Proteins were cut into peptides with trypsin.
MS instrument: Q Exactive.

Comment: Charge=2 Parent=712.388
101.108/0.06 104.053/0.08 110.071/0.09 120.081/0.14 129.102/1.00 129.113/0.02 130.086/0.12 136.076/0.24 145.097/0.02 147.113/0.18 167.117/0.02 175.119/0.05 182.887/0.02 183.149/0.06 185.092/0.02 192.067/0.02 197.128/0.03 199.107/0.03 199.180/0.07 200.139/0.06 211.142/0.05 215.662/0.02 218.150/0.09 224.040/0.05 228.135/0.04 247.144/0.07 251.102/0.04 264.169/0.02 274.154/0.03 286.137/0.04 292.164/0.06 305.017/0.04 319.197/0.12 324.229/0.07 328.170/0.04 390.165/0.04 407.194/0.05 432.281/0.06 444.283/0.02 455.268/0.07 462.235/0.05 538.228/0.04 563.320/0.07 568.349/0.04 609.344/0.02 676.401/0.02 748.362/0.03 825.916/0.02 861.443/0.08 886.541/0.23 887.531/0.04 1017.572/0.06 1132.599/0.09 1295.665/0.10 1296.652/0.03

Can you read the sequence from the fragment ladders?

For the precursor at m/z 712.388 in charge state 2+, the neutral mass is 1422.761 Da.

y series, read from the C-terminus, beginning at water plus a proton (19.018):
y1 147.113: +128.095 = K
y2 218.150: +71.037 = A
y3 319.197: +101.047 = T
y4 432.281: +113.084 = L/I
y5 563.320: +131.039 = M
y6 676.401: +113.081 = L/I
y8 886.541: +210.140 = a gap (could be L/I + P, in either order)
y9 1017.572: +131.031 = M
y10 1132.599: +115.027 = D
y11 1295.665: +163.066 = Y
Beyond the last y ion, up to the whole peptide (MH+): 128.10 = K

b ladder, starting at 1.007 for a proton, read from the N-terminus:
b2 292.164: +291.157 = a gap (could be K + Y, in either order)
b3 407.194: +115.030 = D
b4 538.228: +131.034 = M
b6 748.362: +210.134 = a gap (could be L/I + P, in either order)
b7 861.443: +113.081 = L/I

Together the steps give KYDM{210.134}LMLTAK, with each open stretch written as its mass. I and L are not distinguished.

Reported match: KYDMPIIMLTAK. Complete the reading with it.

210.134 Da is PI, whose residues add up to 210.137.
The peptide's calculated mass is 1422.761 Da.

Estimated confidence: very high, 99%
Matched peaks: 129.102 -> y_1-H2O, 136.076 -> imm. Y, 886.541 -> y_8, 147.113 -> y_1, 319.197 -> y_3, 130.086 -> y_1-NH3, 1295.665 -> y_11, 218.150 -> y_2, 1132.599 -> y_10, 104.053 -> imm. M, 861.443 -> b_7, 563.320 -> y_5, 324.229 -> PII internal, 455.268 -> MPII internal, 432.281 -> y_4, 101.108 -> a_1, 292.164 -> b_2, 200.139 -> y_2-H2O, 1017.572 -> y_9, 183.149 -> PI-CO internal, 407.194 -> b_3, 211.142 -> PI internal, 568.349 -> PIIML internal, 390.165 -> b_3-NH3, 538.228 -> b_4, 274.154 -> b_2-H2O, 748.362 -> b_6, 676.401 -> y_6, 264.169 -> a_2